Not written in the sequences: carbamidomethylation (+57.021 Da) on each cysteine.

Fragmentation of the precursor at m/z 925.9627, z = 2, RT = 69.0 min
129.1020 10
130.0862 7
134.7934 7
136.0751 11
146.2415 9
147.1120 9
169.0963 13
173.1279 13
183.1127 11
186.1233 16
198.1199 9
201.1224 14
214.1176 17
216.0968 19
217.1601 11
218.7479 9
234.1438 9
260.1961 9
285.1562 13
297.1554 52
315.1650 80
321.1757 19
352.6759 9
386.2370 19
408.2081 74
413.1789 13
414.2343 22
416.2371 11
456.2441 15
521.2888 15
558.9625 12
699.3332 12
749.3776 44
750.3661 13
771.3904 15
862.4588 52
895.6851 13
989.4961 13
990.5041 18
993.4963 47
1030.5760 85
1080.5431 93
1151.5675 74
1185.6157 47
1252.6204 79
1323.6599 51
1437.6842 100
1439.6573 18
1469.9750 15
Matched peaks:
147.1120 → y1
234.1438 → y2
321.1757 → y3
408.2081 → y4
521.2888 → y5
749.3776 → y7
862.4588 → y8
993.4963 → y9
1080.5431 → y10
1151.5675 → y11
1252.6204 → y12
1323.6599 → y13
1437.6842 → y14
201.1224 → b2
315.1650 → b3
414.2343 → b4
771.3904 → b8
129.1020 → y1-H2O
130.0862 → y1-NH3
183.1127 → b2-H2O
297.1554 → b3-H2O
173.1279 → a2
386.2370 → a4
186.1233 → NV-CO internal
214.1176 → NV internal
216.0968 → TN internal
285.1562 → VNA internal
Best match: VTNVNATASMLNNISSSK 99%
PTMs: none
Chemical formula: C75H131N23O29S
Theoretical neutral mass: 1849.9204 Da
Intensity explained: 72%
Cleavages seen: 15 of 17
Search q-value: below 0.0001
Protein: SAGA complex/transcription factor TFIID complex subunit TAF12 (TAF12, Q03761)
Species: Saccharomyces cerevisiae
Observed mass: 1849.911 Da

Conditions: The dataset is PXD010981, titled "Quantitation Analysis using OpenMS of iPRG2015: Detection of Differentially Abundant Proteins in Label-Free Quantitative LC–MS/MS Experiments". Sample organism: Saccharomyces cerevisiae. Experimental condition: strain: S288c (ATCC 204508); material: tryptic digest of whole cells with spiked-in protein digests; spike-in mixture: sample 1. Enzyme: trypsin. For these measurements the instrument was Q Exactive and fragmentation was done by HCD.